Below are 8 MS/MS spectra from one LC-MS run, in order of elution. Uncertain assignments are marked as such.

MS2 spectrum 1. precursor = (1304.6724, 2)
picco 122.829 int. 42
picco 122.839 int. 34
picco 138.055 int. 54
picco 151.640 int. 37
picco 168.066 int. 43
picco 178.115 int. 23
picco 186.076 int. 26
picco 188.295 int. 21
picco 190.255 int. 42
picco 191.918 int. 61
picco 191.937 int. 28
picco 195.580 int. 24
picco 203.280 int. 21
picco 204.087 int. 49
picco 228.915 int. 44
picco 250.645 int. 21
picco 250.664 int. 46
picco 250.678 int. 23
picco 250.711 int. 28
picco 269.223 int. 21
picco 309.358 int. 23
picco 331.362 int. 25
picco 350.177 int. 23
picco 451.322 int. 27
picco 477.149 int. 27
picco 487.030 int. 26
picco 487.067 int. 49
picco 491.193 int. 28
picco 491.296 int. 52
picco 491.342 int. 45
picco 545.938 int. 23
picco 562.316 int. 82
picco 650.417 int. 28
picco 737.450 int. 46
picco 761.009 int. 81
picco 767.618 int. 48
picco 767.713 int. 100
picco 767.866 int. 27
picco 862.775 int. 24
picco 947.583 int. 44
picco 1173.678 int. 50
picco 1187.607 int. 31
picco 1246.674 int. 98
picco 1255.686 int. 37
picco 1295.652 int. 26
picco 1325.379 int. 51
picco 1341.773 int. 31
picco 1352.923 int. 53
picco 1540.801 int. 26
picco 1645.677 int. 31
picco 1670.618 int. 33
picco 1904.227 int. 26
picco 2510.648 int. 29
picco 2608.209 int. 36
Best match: (tmtpro)-SST(ph)PSHGQTPAPEPISAQK(tmtpro)
Estimated probability: 45%
Lower-ranked matches: (tmtpro)-SS(ph)TPSHGQTPAPEPISAQK(tmtpro) 15%; (tmtpro)-S(ph)STPSHGQTPAPEPISAQK(tmtpro) 15%; (tmtpro)-SSTPS(ph)HGQTPAPEPISAQK(tmtpro) 10%
Same sequence; the site is what is uncertain.
Fragment ions (best match): y1 at 451.322, b3-98 at 562.316, y3 at 650.417, y4 at 737.450, y6 at 947.583, y8 at 1173.678, p-98^2+ at 1255.686, p-18^2+ at 1295.652, y10 at 1341.773

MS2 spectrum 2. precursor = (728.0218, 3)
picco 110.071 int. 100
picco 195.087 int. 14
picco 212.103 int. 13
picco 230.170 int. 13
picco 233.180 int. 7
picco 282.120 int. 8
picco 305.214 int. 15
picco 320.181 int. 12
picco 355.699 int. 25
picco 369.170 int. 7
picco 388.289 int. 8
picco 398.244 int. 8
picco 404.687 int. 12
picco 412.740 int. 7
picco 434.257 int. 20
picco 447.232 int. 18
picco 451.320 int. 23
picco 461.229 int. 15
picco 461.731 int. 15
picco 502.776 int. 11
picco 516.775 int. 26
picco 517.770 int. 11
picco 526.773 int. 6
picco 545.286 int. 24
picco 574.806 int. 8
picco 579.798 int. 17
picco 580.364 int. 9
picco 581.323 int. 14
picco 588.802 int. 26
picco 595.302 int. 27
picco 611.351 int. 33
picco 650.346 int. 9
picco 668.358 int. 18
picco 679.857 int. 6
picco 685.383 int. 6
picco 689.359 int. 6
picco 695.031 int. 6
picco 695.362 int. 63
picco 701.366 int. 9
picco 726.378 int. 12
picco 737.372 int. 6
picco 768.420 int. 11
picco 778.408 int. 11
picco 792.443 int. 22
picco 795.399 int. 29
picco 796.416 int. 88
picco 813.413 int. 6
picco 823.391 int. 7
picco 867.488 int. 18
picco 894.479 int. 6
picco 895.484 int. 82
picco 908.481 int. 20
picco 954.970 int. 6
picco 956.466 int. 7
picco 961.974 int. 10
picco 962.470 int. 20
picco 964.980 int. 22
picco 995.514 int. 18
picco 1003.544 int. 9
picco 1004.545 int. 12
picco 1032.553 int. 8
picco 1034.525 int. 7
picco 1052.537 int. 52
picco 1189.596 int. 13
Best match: (tmtpro)-EFSQVHGSIS(ph)DC(cam)K(tmtpro)
Estimated probability: 55%
Lower-ranked matches: (tmtpro)-EFSQVHGS(ph)ISDC(cam)K(tmtpro) 40%
Same sequence; the site is what is uncertain.
Fragment ions (best match): imm. H at 110.071, HG internal at 195.087, HGS internal at 282.120, tag ion at 305.214, b1 at 434.257, y1 at 451.320, b6^2+ at 516.775, y7-98^2+ at 526.773, b7^2+ at 545.286, b8-18^2+ at 579.798, b2 at 581.323, b8^2+ at 588.802, y8-98^2+ at 595.302, y2 at 611.351, b3-18 at 650.346, b3 at 668.358, b10-98^2+ at 679.857, p-98^3+ at 695.362, y3 at 726.378, b11-98^2+ at 737.372, a4 at 768.420, b4-18 at 778.408, y4-98 at 795.399, b4 at 796.416, a5 at 867.488, b5 at 895.484, y5-98 at 908.481, y6-98 at 995.514, y7-98 at 1052.537, y8-98 at 1189.596

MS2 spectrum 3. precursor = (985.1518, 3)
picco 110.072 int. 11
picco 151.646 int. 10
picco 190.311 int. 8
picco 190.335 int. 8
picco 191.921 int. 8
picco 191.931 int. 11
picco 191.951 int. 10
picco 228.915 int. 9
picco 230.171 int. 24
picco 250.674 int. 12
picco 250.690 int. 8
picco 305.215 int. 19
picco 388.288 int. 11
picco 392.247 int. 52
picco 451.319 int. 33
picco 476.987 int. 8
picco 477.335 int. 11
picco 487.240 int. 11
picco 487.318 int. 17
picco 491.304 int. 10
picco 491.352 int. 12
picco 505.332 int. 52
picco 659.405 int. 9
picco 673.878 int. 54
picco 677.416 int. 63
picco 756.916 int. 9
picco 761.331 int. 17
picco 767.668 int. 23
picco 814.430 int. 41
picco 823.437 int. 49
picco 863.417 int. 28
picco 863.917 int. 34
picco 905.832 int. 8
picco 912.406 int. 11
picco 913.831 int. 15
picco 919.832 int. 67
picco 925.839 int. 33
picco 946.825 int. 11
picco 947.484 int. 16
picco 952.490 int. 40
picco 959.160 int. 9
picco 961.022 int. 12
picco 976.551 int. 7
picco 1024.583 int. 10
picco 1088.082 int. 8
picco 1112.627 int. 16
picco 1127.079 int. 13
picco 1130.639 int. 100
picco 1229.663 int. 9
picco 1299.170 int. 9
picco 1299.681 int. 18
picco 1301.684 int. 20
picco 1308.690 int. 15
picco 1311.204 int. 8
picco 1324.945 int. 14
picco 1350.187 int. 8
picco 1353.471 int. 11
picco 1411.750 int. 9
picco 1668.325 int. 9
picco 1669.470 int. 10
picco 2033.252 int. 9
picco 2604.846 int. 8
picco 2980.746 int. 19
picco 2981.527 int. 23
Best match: (tmtpro)-SLPPSTHPRS(ph)PS(ph)DPGGELPEK(tmtpro)
Estimated probability: 85%
PTMs: a TMTpro tag on the N-terminus, phosphorylation on S10, phosphorylation on S12 and a TMTpro tag on K21
Fragment ions: imm. H at 110.072, tag ion at 305.215, b1 at 392.247, y1 at 451.319, a2 at 477.335, b2-18 at 487.318, b2 at 505.332, y3-18 at 659.405, b10-98^2+ at 673.878, y3 at 677.416, b13-98^2+ at 863.417, b13-98^2+ M+1 at 863.917, b13^2+ at 912.406, p-98^3+ at 952.490, b7 at 1024.583, y8-18 at 1112.627, y8 at 1130.639, y11-98 at 1411.750

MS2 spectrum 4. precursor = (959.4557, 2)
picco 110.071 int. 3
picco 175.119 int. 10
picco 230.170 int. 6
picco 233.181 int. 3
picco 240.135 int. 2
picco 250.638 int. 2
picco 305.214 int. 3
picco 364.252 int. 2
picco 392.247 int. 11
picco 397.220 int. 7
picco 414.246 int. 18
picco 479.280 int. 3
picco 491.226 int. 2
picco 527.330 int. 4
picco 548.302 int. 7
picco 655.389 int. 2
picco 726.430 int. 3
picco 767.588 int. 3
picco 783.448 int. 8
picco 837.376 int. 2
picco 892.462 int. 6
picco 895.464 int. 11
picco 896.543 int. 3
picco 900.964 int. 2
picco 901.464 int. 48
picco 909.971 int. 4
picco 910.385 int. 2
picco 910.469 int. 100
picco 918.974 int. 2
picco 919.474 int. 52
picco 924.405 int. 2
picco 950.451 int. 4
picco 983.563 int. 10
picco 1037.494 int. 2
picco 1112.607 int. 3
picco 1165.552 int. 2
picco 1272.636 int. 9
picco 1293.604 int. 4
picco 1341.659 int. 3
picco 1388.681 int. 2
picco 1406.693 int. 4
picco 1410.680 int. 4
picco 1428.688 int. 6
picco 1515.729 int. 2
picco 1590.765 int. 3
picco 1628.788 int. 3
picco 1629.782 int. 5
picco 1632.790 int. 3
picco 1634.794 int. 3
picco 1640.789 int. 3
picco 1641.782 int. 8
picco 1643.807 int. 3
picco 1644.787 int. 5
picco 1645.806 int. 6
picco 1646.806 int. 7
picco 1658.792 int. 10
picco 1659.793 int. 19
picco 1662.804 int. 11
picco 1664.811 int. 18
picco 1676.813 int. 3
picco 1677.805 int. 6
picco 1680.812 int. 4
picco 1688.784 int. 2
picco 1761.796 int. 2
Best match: (tmtpro)-SSS(ph)C(cam)ESLGAQLPAAR
Estimated probability: 98%
PTMs: a TMTpro tag on the N-terminus, phosphorylation on S3 and carbamidomethylation on C4
Fragment ions: y1 at 175.119, PAA internal at 240.135, tag ion at 305.214, a1 at 364.252, b1 at 392.247, y4-17 at 397.220, y4 at 414.246, b2 at 479.280, y5 at 527.330, b3-98 at 548.302, y6 at 655.389, y7 at 726.430, y8 at 783.448, b5-98 at 837.376, p-98^2+ at 910.469, b6-98 at 924.405, p-18^2+ at 950.451, y10 at 983.563, b7-98 at 1037.494, y11 at 1112.607, b9-98 at 1165.552, y12 at 1272.636, b10-98 at 1293.604, y13-98 at 1341.659, b11-98 at 1406.693, y14-98 at 1428.688, b14-98 at 1645.806, b14-98 M+1 at 1646.806

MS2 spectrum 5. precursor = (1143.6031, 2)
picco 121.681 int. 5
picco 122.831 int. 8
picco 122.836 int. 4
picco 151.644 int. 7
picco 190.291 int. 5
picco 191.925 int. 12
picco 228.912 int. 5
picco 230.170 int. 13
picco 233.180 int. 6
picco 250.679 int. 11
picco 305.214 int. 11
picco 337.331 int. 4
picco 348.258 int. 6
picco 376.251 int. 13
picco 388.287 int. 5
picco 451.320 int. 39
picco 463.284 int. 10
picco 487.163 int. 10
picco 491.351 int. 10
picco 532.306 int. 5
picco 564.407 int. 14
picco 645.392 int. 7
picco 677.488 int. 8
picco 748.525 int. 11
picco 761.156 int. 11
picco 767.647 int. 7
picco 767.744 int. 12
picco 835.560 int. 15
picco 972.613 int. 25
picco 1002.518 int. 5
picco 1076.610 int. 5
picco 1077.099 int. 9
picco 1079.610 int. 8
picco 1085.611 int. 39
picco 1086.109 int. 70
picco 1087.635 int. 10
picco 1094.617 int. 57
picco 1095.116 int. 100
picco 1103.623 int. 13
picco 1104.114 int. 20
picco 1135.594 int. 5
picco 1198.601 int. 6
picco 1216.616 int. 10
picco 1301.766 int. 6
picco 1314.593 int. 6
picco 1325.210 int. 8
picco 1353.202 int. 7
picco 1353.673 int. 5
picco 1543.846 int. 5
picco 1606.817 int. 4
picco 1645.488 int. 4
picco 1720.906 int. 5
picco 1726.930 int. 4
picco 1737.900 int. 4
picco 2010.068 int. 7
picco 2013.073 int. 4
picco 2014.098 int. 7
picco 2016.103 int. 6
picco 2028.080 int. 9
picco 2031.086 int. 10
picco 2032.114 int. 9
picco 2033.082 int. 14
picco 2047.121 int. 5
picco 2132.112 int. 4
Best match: (tmtpro)-ASS(ph)LNENVDHSALLK(tmtpro)
Estimated probability: 95%
PTMs: a TMTpro tag on the N-terminus, phosphorylation on S3 and a TMTpro tag on K15
Fragment ions: tag ion at 305.214, a1 at 348.258, b1 at 376.251, y1 at 451.320, b2 at 463.284, b3-98 at 532.306, y2 at 564.407, b4-98 at 645.392, y3 at 677.488, y4 at 748.525, y5 at 835.560, y6 at 972.613, b7-98 at 1002.518, y7 at 1087.635, p-98^2+ at 1094.617, p-98^2+ M+1 at 1095.116, b9-98 at 1216.616, b9 at 1314.593, b10-98 at 1353.673, y11 at 1543.846, b14-98 at 1737.900

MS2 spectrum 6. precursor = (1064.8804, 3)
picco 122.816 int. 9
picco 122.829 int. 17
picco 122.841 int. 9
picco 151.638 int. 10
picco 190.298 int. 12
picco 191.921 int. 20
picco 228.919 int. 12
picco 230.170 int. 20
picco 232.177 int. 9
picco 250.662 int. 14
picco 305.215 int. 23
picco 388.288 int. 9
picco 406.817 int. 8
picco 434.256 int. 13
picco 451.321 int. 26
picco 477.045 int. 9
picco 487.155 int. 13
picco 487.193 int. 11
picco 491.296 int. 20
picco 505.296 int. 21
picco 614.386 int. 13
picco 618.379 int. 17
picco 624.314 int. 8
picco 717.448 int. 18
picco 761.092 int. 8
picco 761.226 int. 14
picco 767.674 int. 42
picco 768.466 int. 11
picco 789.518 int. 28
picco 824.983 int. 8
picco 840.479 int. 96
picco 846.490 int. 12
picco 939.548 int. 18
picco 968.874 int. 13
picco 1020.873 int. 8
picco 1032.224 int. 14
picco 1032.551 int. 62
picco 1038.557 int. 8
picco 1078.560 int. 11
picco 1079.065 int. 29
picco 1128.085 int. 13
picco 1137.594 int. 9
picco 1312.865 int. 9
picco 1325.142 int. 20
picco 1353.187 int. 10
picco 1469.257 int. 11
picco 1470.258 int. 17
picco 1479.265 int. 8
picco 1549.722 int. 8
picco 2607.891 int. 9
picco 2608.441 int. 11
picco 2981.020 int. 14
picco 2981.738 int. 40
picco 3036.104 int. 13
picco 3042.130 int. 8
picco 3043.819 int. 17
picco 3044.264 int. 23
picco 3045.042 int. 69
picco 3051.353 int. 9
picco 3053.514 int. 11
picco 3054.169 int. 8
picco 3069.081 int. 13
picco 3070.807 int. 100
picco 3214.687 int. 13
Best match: (tmtpro)-EAIVES(ph)DSEAENYK(tmtpro)VPEYK(tmtpro)
Estimated probability: 60%
Lower-ranked matches: (tmtpro)-EAIVESDS(ph)EAENYK(tmtpro)VPEYK(tmtpro) 40%
Same sequence; the site is what is uncertain.
Fragment ions (best match): tag ion at 305.215, b1 at 434.256, y1 at 451.321, b2 at 505.296, y2 at 614.386, b3 at 618.379, b4 at 717.448, y8^2+ at 824.983, y4 at 840.479, b5 at 846.490, y5 at 939.548, p-98^3+ at 1032.224, b14-98^2+ at 1078.560, b15-98^2+ at 1128.085

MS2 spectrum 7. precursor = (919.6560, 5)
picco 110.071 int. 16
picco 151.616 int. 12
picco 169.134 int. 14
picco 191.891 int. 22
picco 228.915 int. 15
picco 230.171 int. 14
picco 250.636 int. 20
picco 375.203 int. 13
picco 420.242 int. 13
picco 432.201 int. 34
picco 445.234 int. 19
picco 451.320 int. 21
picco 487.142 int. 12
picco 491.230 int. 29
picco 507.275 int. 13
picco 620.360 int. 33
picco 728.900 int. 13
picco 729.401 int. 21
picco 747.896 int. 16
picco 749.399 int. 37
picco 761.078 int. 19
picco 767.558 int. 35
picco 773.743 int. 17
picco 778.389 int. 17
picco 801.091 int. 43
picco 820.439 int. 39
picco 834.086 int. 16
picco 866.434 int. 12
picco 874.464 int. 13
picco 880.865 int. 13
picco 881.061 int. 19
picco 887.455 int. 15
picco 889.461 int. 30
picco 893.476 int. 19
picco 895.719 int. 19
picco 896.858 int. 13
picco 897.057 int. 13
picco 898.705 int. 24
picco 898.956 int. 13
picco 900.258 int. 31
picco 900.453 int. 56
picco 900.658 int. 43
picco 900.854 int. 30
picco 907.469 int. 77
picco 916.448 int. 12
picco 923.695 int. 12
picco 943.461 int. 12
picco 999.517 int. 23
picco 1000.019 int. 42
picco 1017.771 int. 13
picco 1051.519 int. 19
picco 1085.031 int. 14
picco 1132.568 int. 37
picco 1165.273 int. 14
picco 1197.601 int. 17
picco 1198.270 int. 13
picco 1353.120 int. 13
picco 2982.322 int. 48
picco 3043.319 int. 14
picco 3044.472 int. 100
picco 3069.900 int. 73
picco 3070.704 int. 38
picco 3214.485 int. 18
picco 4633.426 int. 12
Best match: (tmtpro)-DSLEASPVLEDNSSHK(tmtpro)T(ph)PDSLEPSPLK(tmtpro)ES(ph)PC(cam)R
Estimated probability: 45%
Lower-ranked matches: (tmtpro)-DSLEASPVLEDNSSHK(tmtpro)T(ph)PDSLEPS(ph)PLK(tmtpro)ESPC(cam)R 15%; (tmtpro)-DSLEASPVLEDNS(ph)SHK(tmtpro)TPDSLEPSPLK(tmtpro)ES(ph)PC(cam)R 5%; (tmtpro)-DSLEASPVLEDNSS(ph)HK(tmtpro)TPDSLEPSPLK(tmtpro)ES(ph)PC(cam)R 5%
Same sequence; the site is what is uncertain.
Fragment ions (best match): imm. H at 110.071, b1 at 420.242, y3 at 432.201, b2 at 507.275, b3 at 620.360, y10-98^2+ at 728.900, y10-98^2+ M+1 at 729.401, b4 at 749.399, b5 at 820.439, b6-18 at 889.461, y13-98^2+ at 893.476, y12^2+ at 898.956, b6 at 907.469, b15^2+ at 943.461, y15-98^2+ at 999.517, y15-98^2+ M+1 at 1000.019

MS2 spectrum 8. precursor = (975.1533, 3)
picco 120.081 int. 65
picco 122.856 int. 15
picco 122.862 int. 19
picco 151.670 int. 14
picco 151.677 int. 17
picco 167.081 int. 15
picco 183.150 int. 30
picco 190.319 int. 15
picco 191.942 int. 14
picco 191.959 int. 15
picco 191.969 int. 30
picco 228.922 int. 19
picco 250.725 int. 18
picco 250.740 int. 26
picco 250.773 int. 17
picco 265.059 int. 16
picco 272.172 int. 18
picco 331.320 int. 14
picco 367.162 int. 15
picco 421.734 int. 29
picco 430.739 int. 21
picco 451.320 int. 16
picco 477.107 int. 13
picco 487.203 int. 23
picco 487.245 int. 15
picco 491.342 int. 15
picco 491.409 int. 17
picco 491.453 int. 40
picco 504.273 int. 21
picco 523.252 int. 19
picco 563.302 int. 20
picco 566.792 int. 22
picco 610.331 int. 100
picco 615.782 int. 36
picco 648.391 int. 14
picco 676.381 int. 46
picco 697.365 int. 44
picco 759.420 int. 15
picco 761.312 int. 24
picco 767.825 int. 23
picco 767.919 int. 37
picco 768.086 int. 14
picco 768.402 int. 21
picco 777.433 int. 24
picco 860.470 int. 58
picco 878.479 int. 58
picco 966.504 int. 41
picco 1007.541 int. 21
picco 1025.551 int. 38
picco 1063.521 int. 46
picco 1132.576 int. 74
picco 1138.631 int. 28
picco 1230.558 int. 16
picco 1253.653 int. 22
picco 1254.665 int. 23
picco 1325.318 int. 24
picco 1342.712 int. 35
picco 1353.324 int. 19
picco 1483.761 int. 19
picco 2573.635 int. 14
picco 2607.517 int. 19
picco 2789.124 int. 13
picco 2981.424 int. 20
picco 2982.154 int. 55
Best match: (tmtpro)-EEITTFIDETPLPS(ph)PTASPGPSPR
Estimated probability: 99%
PTMs: a TMTpro tag on the N-terminus and phosphorylation on S14
Fragment ions: imm. F at 120.081, PS(ph) internal at 265.059, y2 at 272.172, b2 at 563.302, y12-98^2+ at 566.792, y6 at 610.331, y12^2+ at 615.782, a3 at 648.391, b3 at 676.381, y7 at 697.365, b4-18 at 759.420, y8 at 768.402, b4 at 777.433, b5-18 at 860.470, b5 at 878.479, y10 at 966.504, b6-18 at 1007.541, b6 at 1025.551, y12-98 at 1132.576, b7 at 1138.631, y12 at 1230.558, b8 at 1253.653, b8 M+1 at 1254.665, y14-98 at 1342.712, b10 at 1483.761

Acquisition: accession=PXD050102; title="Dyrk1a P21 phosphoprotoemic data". Sample source (organism): Mus musculus. Conditions of this sample: material: whole brain; time: postnatal day 21; extract: phosphopeptide immunoaffinity enrichment. Protease for the digest: trypsin. MS/MS on Orbitrap Fusion, fragmentation by HCD.